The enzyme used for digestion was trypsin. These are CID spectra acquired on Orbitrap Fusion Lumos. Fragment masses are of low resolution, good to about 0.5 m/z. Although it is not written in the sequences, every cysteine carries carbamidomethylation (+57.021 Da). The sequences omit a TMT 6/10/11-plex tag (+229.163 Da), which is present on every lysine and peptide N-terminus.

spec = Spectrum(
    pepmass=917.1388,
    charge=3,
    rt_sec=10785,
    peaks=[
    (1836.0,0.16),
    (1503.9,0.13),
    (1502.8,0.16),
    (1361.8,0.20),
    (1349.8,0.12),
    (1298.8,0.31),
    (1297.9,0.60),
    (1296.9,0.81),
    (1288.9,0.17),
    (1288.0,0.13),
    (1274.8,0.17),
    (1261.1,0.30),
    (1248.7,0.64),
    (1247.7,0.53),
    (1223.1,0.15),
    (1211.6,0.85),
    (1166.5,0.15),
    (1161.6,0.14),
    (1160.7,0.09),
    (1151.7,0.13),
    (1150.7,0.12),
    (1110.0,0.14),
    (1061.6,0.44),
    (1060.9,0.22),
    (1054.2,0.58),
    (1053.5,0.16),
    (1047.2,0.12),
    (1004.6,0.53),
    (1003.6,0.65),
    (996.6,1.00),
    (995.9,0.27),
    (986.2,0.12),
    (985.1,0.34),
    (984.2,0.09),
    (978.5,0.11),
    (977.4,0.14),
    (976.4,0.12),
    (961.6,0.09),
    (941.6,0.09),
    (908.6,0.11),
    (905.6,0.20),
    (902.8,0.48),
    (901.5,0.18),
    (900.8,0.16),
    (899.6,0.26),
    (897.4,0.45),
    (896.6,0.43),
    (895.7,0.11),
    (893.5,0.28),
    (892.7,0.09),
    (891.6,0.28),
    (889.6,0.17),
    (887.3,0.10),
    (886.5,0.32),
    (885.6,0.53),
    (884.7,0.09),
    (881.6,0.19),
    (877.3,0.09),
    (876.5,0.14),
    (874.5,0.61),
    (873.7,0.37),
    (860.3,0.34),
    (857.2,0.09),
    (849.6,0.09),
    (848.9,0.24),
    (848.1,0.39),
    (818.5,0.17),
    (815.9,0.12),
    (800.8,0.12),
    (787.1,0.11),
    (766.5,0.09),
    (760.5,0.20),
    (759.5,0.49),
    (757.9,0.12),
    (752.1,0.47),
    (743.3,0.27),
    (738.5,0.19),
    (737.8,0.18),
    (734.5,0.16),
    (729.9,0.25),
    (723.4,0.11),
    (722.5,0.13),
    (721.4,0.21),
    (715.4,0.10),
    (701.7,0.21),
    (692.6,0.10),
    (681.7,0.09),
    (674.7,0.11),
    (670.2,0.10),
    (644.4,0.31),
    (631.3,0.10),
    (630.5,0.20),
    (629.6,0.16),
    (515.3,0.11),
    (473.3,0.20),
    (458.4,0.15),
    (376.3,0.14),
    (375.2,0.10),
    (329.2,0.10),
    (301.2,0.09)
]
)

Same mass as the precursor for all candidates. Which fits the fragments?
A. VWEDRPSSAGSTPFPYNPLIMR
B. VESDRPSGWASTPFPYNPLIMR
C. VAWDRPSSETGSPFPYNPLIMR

A, that is, VWEDRPSSAGSTPFPYNPLIMR. Matched b and y ions: 23 for A, 18 for B and 17 for C.

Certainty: 0.99
Assignments:
ion	m/z
y8	1003.6
y9	1150.7
y10	1247.7
y11(2+)	674.7
y19(2+)	1053.5
b1	329.2
b3	644.4
b4	759.5
b5(2+)	458.4
b11(2+)	701.7
b12	1502.8
b12(2+)	752.1
b13(2+)	800.8
b14(2+)	873.7
b19(2+)	1166.5
b20(2+)	1223.1
y7-NH3	889.6
b11-H2O(2+)	692.6
a1	301.2
b2 or y4-NH3	515.3
y5 or b9(2+)	629.6
y6 or b12-H2O(2+)	743.3
b4 isotope	760.5
y8 isotope	1004.6
b12 isotope	1503.9